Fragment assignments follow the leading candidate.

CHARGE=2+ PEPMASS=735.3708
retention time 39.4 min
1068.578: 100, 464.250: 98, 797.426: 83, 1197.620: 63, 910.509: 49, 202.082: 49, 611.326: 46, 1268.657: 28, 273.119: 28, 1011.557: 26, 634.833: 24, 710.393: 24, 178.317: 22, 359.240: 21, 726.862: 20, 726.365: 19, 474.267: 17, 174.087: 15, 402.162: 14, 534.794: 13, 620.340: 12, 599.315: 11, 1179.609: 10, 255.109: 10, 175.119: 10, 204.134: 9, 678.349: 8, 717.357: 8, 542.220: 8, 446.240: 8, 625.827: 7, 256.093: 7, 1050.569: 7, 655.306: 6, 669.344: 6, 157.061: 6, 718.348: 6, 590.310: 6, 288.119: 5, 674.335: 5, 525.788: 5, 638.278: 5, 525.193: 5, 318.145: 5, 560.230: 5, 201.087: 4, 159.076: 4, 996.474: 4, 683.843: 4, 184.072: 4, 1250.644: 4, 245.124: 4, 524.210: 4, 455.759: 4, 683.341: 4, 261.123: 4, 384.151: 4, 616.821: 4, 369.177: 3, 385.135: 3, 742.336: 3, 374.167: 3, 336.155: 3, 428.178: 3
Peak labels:
* 175.12 = y1
* 359.24 = y3
* 474.27 = y4
* 611.33 = y5
* 710.39 = y6
* 797.43 = y7
* 910.51 = y8
* 455.76 = y8++
* 1011.56 = y9
* 1068.58 = y10
* 534.79 = y10++
* 1197.62 = y11
* 599.32 = y11++
* 1268.66 = y12
* 634.83 = y12++
* 678.35 = y13++
* 202.08 = b2
* 273.12 = b3
* 402.16 = b4
* 560.23 = b6
* 996.47 = b10
* 1050.57 = y10-H2O
* 525.79 = y10-H2O++
* 1179.61 = y11-H2O
* 590.31 = y11-H2O++
* 1250.64 = y12-H2O
* 625.83 = y12-H2O++
* 669.34 = y13-H2O++
* 184.07 = b2-H2O
* 255.11 = b3-H2O
* 256.09 = b3-NH3
* 384.15 = b4-H2O
* 385.14 = b4-NH3
* 542.22 = b6-H2O
* 655.31 = b7-H2O
* 742.34 = b8-H2O
* 174.09 = a2
* 245.12 = a3
* 374.17 = a4
* 726.37 = precursor-H2O++
* 726.86 = precursor-NH3++
* 159.08 = internal-SA
* 201.09 = internal-AE
* 288.12 = internal-SAE
Peptide call: NSAEGTLSVHDALR (99%)
Monoisotopic mass: 1468.7270 Da
Precursor neutral mass: 1468.727 Da
Residues the ladder does not order: A12-L13

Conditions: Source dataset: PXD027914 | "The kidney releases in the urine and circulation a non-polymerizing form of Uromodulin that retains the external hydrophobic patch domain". The study asks whether a non-polymerizing form of uromodulin that keeps the external hydrophobic patch (THP+EHP) exists in urine and serum. Uromodulin was immunoprecipitated from human urine (after removing polymerizing THP) or from serum and digested with trypsin or chymotrypsin to map its C terminus by LC-MS/MS with different fragmentation modes. The sample: organism: Homo sapiens; method: Orbitrap Fusion Lumos, trypsin digest, EThcD. The digest was prepared with trypsin. These are HCD spectra.